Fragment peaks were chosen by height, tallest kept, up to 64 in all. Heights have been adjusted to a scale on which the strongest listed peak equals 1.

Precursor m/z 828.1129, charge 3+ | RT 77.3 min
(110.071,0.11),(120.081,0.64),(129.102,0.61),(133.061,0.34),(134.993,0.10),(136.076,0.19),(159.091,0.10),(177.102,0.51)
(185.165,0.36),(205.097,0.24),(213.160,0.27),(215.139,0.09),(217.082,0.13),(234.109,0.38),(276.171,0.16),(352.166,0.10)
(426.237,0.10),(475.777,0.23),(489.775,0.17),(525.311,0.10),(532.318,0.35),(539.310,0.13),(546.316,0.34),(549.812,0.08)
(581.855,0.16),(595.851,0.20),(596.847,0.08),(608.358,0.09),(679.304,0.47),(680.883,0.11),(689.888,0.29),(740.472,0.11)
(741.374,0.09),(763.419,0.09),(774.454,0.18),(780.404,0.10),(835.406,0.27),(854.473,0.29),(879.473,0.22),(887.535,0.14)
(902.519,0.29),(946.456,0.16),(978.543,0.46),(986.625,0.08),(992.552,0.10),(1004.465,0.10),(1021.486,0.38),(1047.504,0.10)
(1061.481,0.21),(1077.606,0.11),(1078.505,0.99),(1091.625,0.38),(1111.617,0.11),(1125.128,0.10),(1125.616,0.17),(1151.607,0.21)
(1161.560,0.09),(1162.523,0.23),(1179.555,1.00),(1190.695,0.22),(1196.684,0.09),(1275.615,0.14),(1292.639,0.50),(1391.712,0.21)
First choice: GFFKKGDVVIVLTGWRPGSGFTN
Est. probability: 0.99
PTMs: none | Elemental formula: C117H176N30O30 | Calculated monoisotopic mass: 2481.3169 Da | Precursor error: +0.0 ppm | Bonds covered: 15 of 22 | Measured neutral mass: 2481.317 Da
Matched peaks: 1179.56 is y11 | 1078.51 is y10 | 120.08 is imm(F) | 177.10 is a2 | 1292.64 is y12 | 679.30 is y7 | 978.54 is b9 | 1091.63 is b10 | 1021.49 is y9 | 234.11 is y2 | 185.17 is internal VI-CO | 546.32 is b10^2+ | 133.06 is y1 | 902.52 is b16^2+ | 835.41 is y8 | 213.16 is internal VI | 205.10 is b2 | 1162.52 is y11-NH3 | 1190.70 is b11 | 879.47 is b8 | 1061.48 is y10-NH3 | 1391.71 is y13 | 595.85 is b11^2+ | 489.78 is b9^2+ | 276.17 is internal FK | 1275.62 is y12-NH3 | 217.08 is y2-NH3 | 352.17 is b3 | 1004.47 is y9-NH3 | 780.40 is b7 | 159.09 is imm(W) | 608.36 is b5 | 215.14 is internal LT

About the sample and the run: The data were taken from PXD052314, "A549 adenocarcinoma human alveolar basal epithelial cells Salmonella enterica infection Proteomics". The study covers Escherichia coli and Homo sapiens. Sample conditions: strain: A549; material: cells. No protease was used to prepare these peptides. For these measurements the instrument was Orbitrap Exploris 480 and fragmentation was done by HCD.